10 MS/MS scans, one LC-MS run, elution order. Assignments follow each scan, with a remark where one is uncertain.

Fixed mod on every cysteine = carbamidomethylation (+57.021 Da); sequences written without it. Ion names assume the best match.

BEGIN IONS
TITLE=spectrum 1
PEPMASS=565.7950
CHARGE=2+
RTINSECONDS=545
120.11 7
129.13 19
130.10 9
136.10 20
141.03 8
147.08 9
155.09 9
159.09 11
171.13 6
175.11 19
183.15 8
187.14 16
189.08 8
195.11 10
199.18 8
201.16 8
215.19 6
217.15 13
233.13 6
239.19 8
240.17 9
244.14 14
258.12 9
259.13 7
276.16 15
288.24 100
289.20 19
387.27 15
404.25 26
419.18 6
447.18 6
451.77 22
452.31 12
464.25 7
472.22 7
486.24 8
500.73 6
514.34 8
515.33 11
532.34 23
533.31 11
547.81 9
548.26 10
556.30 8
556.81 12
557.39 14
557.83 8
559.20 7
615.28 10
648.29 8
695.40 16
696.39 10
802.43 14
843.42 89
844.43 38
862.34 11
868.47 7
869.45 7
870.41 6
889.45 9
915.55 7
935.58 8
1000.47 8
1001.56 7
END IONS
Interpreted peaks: 147.08 (y1 +K) | 276.16 (y2 +E) | 201.16 (b2 +EA) | 129.13 (y1-H2O) | 258.12 (y2-H2O) | 387.27 (y3-H2O) | 183.15 (b2-H2O) | 556.30 (a5) | 556.81 (p-H2O(2+))
Likeliest peptide: EANRLAAEEK
Confidence: 35%
Also possible: KSSYYVDLR [30%]
Another sequence also explains some of the peaks.

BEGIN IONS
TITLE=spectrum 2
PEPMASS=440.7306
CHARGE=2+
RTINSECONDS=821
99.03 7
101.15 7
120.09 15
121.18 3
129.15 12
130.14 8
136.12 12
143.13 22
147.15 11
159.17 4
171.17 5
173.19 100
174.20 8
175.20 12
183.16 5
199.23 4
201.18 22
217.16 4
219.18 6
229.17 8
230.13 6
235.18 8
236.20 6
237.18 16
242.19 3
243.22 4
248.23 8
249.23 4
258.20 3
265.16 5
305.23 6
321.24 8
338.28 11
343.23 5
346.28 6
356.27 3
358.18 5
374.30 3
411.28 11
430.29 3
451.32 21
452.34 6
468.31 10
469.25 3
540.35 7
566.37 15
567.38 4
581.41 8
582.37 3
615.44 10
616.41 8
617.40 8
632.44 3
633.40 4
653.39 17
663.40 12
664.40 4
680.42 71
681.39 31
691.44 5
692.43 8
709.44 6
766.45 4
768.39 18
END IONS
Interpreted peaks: -
Likeliest peptide: unassigned

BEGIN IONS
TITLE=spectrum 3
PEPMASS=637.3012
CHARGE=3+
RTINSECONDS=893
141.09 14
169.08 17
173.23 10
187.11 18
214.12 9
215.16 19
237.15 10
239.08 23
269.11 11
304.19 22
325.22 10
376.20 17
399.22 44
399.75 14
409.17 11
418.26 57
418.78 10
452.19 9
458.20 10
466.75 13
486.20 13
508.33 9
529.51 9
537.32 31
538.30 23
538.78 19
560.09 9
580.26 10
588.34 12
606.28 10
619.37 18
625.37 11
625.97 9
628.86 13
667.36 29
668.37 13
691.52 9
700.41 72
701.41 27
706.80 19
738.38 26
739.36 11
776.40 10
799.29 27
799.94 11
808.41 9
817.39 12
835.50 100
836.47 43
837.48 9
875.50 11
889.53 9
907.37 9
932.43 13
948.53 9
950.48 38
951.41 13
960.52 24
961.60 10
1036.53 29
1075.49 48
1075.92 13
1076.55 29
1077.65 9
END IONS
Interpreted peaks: 452.19 (y3 +NYR) | 580.26 (y4 +Q) | 667.36 (y5 +S) | 738.38 (y6 +A) | 835.50 (y7 +P) | 418.26 (y7(2+)) | 950.48 (y8 +D) | 169.08 (b2 +PA) | 325.22 (b3 +R) | 537.32 (b5 +PD) | 700.41 (b6 +Y) | 399.22 (b7(2+) +P) | 960.52 (b8 +Y) | 1075.49 (b9 +D) | 817.39 (y7-H2O) | 141.09 (a2) | 668.37 (y5 iso1) | 701.41 (b6 iso1) | 739.36 (y6 iso1) | 836.47 (y7 iso1) | 951.41 (y8 iso1) | 961.60 (b8 iso1)
Likeliest peptide: PARPDYPYDPASQNYR
Confidence: 90%
Modified residues: none
Monoisotopic mass: 1908.8755 Da
Explained intensity: 53%
Bonds covered: 11 of 15

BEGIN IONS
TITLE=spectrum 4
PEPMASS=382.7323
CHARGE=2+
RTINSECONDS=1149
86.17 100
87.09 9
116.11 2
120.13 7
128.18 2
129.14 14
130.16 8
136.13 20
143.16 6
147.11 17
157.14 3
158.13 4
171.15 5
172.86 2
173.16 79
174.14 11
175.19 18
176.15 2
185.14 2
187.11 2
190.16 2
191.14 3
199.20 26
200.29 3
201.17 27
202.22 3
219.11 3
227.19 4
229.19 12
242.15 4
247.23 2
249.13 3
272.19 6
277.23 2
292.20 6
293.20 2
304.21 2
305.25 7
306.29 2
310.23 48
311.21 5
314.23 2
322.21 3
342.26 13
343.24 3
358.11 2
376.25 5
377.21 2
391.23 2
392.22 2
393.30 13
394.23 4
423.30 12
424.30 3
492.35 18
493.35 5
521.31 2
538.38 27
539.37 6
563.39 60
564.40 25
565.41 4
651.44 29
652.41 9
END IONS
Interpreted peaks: -
Likeliest peptide: unknown

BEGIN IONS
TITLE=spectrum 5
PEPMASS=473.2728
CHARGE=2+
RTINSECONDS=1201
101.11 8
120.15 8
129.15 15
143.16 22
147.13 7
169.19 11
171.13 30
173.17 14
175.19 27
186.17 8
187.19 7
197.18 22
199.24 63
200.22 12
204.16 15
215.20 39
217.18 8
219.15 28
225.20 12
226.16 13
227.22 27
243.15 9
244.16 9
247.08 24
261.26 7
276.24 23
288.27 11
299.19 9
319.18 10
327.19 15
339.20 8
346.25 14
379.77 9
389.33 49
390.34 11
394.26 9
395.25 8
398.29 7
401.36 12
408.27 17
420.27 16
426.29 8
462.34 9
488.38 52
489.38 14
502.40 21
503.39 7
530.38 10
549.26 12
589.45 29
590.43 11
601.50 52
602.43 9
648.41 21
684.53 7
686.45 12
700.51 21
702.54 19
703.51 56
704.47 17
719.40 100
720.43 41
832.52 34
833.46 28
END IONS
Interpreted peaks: 175.19 (y1 +R) | 276.24 (y2 +T) | 389.33 (y3 +L) | 502.40 (y4 +L) | 589.45 (y5 +S) | 703.51 (y6 +N) | 243.15 (b2 +EL) | 686.45 (y6-NH3) | 225.20 (b2-H2O) | 339.20 (b3-H2O) | 426.29 (b4-H2O) | 215.20 (a2) | 390.34 (y3 iso1) | 503.39 (y4 iso1) | 590.43 (y5 iso1) | 704.47 (y6 iso1)
Likeliest peptide: ELNSLLTR
Confidence: 99%
Modified residues: none
Monoisotopic mass: 944.5291 Da
Explained intensity: 27%
Bonds covered: 6 of 7
Protein: Adenosylmethionine-8-amino-7-oxononanoate aminotransferase (bioA, A9A5K7)

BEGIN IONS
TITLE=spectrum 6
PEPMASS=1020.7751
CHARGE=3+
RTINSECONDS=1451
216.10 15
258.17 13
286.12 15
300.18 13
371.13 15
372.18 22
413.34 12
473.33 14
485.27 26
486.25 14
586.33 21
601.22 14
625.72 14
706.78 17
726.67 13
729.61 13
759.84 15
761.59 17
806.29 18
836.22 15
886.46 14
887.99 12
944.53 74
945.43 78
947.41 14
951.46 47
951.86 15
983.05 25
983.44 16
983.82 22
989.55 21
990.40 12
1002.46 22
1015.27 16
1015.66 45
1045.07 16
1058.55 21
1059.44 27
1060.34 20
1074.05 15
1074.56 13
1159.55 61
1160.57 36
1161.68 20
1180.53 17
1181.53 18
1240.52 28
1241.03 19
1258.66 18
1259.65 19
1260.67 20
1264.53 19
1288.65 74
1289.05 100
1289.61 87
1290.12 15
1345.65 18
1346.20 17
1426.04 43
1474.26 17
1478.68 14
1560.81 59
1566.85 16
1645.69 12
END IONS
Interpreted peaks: -
Likeliest peptide: no peptide assigned

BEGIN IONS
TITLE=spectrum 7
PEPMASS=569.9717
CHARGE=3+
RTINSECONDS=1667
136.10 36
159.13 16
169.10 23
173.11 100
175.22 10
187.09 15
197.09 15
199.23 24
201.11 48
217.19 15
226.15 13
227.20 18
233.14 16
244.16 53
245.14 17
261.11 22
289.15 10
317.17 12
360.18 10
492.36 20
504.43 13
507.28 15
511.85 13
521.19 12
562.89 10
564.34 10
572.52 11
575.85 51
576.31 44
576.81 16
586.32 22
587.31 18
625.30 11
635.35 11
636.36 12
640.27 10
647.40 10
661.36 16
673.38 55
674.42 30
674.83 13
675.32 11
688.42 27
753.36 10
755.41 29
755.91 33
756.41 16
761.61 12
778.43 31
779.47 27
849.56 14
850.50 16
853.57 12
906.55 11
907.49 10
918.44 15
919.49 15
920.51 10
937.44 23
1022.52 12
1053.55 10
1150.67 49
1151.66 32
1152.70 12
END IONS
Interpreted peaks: 244.16 (y2 +PK) | 586.32 (y6) | 673.38 (y7 +S) | 226.15 (b2 +KP) | 778.43 (b6) | 849.56 (b7 +A) | 227.20 (y2-NH3) | 918.44 (b8-H2O) | 564.34 (p-H2O(3+)) | 136.10 (imm(Y)) | 674.42 (y7 iso1)
Likeliest peptide: KPYIFEASVSGGDIPK
Confidence: 85%
Modified residues: none
Monoisotopic mass: 1706.8879 Da
Explained intensity: 22%
Bonds covered: 6 of 15

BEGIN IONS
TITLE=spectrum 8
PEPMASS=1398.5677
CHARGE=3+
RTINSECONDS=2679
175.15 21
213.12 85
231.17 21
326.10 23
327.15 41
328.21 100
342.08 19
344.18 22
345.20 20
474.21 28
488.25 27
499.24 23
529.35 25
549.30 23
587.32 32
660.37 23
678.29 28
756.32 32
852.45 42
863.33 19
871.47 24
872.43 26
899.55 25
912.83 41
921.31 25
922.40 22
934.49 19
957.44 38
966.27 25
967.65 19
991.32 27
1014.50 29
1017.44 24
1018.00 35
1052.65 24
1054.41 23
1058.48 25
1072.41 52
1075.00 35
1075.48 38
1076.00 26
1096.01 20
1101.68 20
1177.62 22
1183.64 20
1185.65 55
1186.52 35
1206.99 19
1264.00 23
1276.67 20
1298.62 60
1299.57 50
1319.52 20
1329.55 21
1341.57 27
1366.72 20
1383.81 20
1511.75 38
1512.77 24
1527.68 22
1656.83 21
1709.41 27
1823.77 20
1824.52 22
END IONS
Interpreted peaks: -
Likeliest peptide: no reliable match

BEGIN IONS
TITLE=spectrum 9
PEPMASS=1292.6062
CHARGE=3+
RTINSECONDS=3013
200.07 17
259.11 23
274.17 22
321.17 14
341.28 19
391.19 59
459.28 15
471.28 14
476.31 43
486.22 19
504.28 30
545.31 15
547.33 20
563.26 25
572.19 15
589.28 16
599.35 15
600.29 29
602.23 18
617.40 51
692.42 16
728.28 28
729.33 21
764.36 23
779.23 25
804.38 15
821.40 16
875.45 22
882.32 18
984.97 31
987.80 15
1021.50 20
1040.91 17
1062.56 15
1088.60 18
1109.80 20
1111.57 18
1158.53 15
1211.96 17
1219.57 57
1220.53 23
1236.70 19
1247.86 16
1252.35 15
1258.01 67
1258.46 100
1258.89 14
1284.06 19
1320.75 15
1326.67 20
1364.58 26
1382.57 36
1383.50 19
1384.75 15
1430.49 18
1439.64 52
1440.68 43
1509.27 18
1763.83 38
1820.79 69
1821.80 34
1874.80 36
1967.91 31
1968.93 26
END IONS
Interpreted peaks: -
Likeliest peptide: unassigned

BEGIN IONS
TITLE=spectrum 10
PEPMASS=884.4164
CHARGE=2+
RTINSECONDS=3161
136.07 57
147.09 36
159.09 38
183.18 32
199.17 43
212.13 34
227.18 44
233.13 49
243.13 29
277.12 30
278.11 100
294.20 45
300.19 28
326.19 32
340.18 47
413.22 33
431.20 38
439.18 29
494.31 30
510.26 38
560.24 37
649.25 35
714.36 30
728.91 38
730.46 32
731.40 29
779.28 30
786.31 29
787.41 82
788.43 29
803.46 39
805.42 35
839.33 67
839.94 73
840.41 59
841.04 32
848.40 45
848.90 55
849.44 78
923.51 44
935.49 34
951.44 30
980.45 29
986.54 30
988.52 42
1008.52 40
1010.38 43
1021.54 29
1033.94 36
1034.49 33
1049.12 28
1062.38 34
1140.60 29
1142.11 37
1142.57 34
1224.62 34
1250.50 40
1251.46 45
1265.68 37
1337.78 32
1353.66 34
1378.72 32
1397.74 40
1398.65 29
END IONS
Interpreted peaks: 147.09 (y1 +K) | 431.20 (y3 +FH) | 1062.38 (y8) | 1224.62 (b9) | 1337.78 (b10 +I) | 413.22 (y3-H2O) | 786.31 (y6-H2O)
Likeliest peptide: CFERLEEMEIFHK
Confidence: 25%

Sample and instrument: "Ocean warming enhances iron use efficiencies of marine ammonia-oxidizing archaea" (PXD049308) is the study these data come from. Source species: Nitrosopumilus maritimus SCM1. The sample was digested using trypsin. The measurements were made on Orbitrap Fusion. MS2 resolution: low (0.5 m/z tolerance).